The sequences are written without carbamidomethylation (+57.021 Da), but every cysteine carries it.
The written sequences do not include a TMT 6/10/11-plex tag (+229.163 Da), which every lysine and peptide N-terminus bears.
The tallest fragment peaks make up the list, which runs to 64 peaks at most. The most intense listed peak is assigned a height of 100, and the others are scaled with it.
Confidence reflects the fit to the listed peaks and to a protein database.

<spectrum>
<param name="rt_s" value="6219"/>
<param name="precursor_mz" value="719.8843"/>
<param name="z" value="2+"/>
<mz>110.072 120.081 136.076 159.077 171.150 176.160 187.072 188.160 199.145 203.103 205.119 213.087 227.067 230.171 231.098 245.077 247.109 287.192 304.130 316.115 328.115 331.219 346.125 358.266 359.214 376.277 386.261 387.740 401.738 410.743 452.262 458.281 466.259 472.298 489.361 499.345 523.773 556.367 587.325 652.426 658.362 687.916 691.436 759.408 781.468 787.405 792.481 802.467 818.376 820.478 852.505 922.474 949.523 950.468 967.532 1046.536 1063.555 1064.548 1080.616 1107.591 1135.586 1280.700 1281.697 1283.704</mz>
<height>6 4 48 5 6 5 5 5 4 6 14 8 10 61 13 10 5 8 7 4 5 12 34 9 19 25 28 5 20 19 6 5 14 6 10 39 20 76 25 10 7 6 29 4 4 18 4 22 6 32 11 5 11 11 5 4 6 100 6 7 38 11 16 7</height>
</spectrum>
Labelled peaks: 1064.548 (b8), 556.367 (b4), 230.171 (intact tag), 136.076 (imm. Y), 499.345 (b3), 1135.586 (b9), 346.125 (int TED), 820.478 (b6), 386.261 (b2), 802.467 (b6-H2O), 205.119 (y2), 231.098 (int TE), 949.523 (b7), 227.067 (int ED-H2O), 245.077 (int ED), 358.266 (a2), 287.192 (b1), 213.087 (int TE-H2O), 1107.591 (a9), 203.103 (int TE-CO), 171.150 (int VV-CO), 328.115 (int TED-H2O), 187.072 (int DA), 159.077 (int DA-CO), 316.115 (int EDA), 792.481 (a6), 199.145 (int VV), 1046.536 (b8-H2O)
Call: GVLGYTEDAVVS [0.99]
Modified residues: only the fixed ones | Monoisotopic mass: 1437.7554 Da | Precursor mass error: -1.0 ppm | Backbone bonds with an ion: 9 of 11 | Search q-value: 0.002 | Peptide ends: one end was not made by the enzyme | Residues the ladder does not order: Y5-T6, V11-S12

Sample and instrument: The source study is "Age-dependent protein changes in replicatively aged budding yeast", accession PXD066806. The sample analysed here came from Saccharomyces cerevisiae. The study asks which nuclear proteins change in abundance in the earliest stages of replicative aging in budding yeast. Nuclei from young daughter cells (about 0-2 generations) and moderately aged mother cells (about 6-7 generations) from mini-chemostat aging devices were compared by TMT proteomics, with 5 biological replicates per group multiplexed together. Experimental condition: strain: BY4743 (diploid); material: isolated nuclei. The digestion used trypsin. The instrument in this experiment was Q Exactive.